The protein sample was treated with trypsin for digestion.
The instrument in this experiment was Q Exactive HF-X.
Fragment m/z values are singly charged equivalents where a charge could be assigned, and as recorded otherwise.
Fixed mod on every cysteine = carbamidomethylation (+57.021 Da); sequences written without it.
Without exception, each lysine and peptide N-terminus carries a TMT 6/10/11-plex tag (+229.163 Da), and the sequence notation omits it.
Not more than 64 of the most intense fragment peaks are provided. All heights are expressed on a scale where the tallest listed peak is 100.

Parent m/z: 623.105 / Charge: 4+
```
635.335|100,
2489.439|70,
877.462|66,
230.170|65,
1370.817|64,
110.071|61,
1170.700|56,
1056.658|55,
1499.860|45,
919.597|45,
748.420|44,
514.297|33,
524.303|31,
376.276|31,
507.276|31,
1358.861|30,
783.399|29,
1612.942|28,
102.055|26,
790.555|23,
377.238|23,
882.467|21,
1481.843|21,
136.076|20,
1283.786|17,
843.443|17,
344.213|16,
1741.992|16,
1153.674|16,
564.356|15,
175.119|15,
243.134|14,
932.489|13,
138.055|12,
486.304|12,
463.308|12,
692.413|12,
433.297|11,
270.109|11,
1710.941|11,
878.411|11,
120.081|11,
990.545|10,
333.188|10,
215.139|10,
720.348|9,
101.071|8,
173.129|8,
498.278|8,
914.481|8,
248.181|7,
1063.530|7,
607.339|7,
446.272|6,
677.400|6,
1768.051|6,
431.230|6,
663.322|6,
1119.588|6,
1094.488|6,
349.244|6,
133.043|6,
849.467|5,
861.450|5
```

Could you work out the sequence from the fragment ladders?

Taking the precursor at m/z 623.105 with its charge of 4+, we get a neutral mass of 2488.391 Da.

Reading the y ions from the C-terminus, with water plus a proton (19.018) as the start:
y1 376.276: +357.258 = K(+229.16)
y2 433.297: +57.021 = G
y3 790.555: +357.258 = K(+229.16)
y4 919.597: +129.042 = E
y5 1056.658: +137.061 = H
y6 1170.700: +114.042 = N
y7 1283.786: +113.086 = L/I
y8 1370.817: +87.031 = S
y9 1499.860: +129.043 = E
y10 1612.942: +113.082 = L/I
y11 1741.992: +129.050 = E
Last y -> MH+ (whole peptide): 747.41 = a stretch that the mass alone does not identify

b-ion series, N-terminus onward, starting at 1.007 (a proton):
b1 344.213: +343.206 = N with the terminal +229.16
b2 507.276: +163.063 = Y
b3 635.335: +128.059 = Q
b4 748.420: +113.085 = L/I
b5 877.462: +129.042 = E
b6 990.545: +113.083 = L/I
b7 1119.588: +129.043 = E

The peptide NYQLELESLNHEKGK is the match, with a theoretical mass of 2488.389 Da. The mass differences alone cannot distinguish L from I.

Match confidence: 99%
Peaks accounted for: 635.335: b3 | 877.462: b5 | 230.170: intact tag | 1370.817: y8 | 110.071: imm. H | 1170.700: y6 | 1056.658: y5 | 1499.860: y9 | 919.597: y4 | 748.420: b4 | 376.276: y1 | 507.276: b2 | 1612.942: y10 | 102.055: imm. E | 790.555: y3 | 1481.843: y9-H2O | 136.076: imm. Y | 1283.786: y7 | 344.213: b1 | 1741.992: y11 | 1153.674: y6-NH3 | 243.134: LE internal | 433.297: y2 | 990.545: b6 | 215.139: LE-CO internal | 101.071: imm. Q | 607.339: a3 | 677.400: y8-NH3++ | 1119.588: b7 | 849.467: a5